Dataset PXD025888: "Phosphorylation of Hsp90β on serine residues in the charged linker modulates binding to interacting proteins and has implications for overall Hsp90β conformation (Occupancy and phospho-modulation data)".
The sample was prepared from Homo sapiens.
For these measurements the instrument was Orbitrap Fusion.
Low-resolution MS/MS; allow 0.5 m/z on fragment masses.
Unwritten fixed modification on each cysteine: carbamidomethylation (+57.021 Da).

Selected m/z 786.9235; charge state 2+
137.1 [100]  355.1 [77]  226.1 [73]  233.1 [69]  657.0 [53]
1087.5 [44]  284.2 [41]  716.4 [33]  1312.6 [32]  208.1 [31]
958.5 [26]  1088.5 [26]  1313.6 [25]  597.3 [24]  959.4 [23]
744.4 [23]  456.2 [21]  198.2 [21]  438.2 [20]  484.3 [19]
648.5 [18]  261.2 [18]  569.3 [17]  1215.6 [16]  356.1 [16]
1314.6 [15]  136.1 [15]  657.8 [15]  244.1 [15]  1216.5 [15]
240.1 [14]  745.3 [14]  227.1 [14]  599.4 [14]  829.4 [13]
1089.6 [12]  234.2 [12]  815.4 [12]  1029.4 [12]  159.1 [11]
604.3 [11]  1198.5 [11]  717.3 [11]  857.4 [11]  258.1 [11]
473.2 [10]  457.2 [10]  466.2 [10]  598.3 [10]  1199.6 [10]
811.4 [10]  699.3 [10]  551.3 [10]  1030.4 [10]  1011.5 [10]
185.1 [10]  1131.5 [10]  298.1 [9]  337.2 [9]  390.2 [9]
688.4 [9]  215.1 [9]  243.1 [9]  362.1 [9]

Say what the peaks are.
284.2 → y2
355.1 → y3
484.3 → y4
744.4 → y6
857.4 → y7
1087.5 → y9
1215.6 → y10
1312.6 → y11
657.0 → y11²⁺
261.2 → b2
716.4 → b6
829.4 → b7
337.2 → y3-H2O
466.2 → y4-H2O
1198.5 → y10-NH3
243.1 → b2-H2O
699.3 → b6-NH3
811.4 → b7-H2O
233.1 → a2
688.4 → a6
597.3 → y5 or b5-H2O
958.5 → y8 or b8-H2O
356.1 → y3 iso1
717.3 → b6 iso1
745.3 → y6 iso1
1088.5 → y9 iso1
1199.6 → y10-NH3 iso1
1216.5 → y10 iso1
1313.6 → y11 iso1

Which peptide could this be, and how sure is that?
LFPQETLFLEAK(+8)E
ID confidence: confident, 99%

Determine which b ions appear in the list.
b2, b6 and b7.

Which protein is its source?
FAS-associated factor 1 (FAF1, Q9UNN5), residues 638 to 650.

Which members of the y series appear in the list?
y2, y3, y4, y6, y7, y9, y10 and y11.

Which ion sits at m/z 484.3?
The peak at m/z 484.3 is y4: the last 4 residues (EAKE), charge 1+.